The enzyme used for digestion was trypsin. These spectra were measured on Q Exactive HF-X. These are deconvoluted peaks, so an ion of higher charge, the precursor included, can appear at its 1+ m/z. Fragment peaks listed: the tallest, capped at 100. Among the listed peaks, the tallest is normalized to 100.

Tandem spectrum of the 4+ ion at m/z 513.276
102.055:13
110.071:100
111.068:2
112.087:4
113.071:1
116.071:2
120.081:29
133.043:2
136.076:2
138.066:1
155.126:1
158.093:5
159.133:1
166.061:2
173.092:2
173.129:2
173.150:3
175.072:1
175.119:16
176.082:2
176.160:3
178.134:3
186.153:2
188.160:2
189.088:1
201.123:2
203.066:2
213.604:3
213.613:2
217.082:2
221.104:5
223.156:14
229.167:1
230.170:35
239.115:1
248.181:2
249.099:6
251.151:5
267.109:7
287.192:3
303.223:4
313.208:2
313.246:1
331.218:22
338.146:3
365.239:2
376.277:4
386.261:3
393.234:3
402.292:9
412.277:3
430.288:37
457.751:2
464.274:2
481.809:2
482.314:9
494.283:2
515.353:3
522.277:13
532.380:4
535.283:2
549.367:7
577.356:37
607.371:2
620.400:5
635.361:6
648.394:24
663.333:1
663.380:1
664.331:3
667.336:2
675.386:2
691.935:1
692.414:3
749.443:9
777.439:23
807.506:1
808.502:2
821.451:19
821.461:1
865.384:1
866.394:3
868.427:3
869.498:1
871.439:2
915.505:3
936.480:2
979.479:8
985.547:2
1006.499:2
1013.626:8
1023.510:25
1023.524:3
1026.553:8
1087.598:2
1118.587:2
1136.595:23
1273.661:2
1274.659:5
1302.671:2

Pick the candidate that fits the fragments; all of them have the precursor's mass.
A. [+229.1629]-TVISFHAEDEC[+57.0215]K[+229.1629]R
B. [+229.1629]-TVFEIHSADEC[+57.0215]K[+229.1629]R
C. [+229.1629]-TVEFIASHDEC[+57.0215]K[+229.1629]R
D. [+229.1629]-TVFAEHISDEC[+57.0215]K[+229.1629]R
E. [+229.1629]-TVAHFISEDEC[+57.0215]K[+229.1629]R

Candidate D: [+229.1629]-TVFAEHISDEC[+57.0215]K[+229.1629]R. Matched b and y ions: 9 for A, 9 for B, 8 for C, 15 for D and 10 for E.

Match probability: 0.99
Peak labels: 102.055: imm(E), 110.071: imm(H), 112.087: imm(R-NH3), 120.081: imm(F), 133.043: imm(C(cam)), 158.093: y1-NH3, 173.129: int IS-CO, 175.072: int SD-CO, 175.119: y1, 178.134: y2+++, 201.123: int IS, 203.066: int SD, 223.156: int HI-CO, 230.170: whole tag, 239.115: int EH-CO, 249.099: int EH-H2O, 251.151: int HI, 267.109: int EH, 303.223: a1, 331.218: b1, 338.146: int AEH, 402.292: a2, 412.277: b2-H2O, 430.288: b2, 457.751: b6++, 515.353: y2-NH3, 532.380: y2, 549.367: a3, 577.356: b3, 620.400: a4, 648.394: b4, 675.386: y3-NH3, 692.414: y3, 749.443: a5, 777.439: b5, 821.451: y4, 936.480: y5, 1023.510: y6, 1118.587: y7-H2O, 1136.595: y7, 1273.661: y8